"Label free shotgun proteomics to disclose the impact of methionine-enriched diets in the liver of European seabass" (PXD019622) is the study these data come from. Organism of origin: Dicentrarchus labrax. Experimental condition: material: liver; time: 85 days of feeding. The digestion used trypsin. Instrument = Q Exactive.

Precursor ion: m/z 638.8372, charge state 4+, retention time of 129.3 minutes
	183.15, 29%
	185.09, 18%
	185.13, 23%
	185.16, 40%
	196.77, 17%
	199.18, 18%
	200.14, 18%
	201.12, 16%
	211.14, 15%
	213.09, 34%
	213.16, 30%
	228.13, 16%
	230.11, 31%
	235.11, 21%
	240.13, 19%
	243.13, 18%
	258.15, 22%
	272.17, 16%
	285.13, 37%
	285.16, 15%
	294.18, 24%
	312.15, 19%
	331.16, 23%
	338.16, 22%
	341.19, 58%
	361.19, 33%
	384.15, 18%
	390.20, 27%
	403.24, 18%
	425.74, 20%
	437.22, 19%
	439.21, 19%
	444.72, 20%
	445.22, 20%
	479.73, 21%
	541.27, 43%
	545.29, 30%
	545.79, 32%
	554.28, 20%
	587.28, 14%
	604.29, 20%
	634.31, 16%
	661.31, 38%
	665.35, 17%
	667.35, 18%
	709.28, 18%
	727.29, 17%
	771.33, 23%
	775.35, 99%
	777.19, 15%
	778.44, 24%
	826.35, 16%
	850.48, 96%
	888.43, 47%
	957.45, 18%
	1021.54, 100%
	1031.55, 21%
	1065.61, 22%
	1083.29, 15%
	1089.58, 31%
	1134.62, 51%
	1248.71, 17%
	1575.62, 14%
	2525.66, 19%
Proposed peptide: HFATFGNLSTSAAILGNPLVAEHGK
Conf.: high, 90%
Mods: none
Theoretical neutral mass: 2551.3183 Da
Explained intensity: 58%
Bonds covered: 10 of 24
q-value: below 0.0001
Measured neutral mass: 2551.320 Da
Residues the ladder does not order: H1-F2, A3-F5, S9-I14, G16-N17, P18-V20, A21-E22, H23-K25
Ions assigned:
ion	m/z
PL-28 internal	183.15
AI internal	185.13
LV-28 internal	185.16
NL-28 internal	200.14
LS internal	201.12
PL internal	211.14
LV internal	213.16
NL internal	228.13
SAA internal	230.11
b2	285.13
GNL internal	285.16
b6^2+	331.16
b3-18	338.16
y3	341.19
y8^2+	425.74
VAEH internal	437.22
b4-18	439.21
b8^2+	444.72
b8^2+ isotope	445.22
b9-17^2+	479.73
y5	541.27
b5	604.29
b6	661.31
b7	775.35
y8	850.48
b8	888.43
b9-18	957.45
y10	1021.54
y11	1134.62
Another precursor seems to contribute: NPEDSPSVPDVLEIEFK, charge 3, m/z 638.98; its peaks: y2 294.18, y5 665.35, b7 727.29, y6 778.44, b8 826.35, y9 1089.58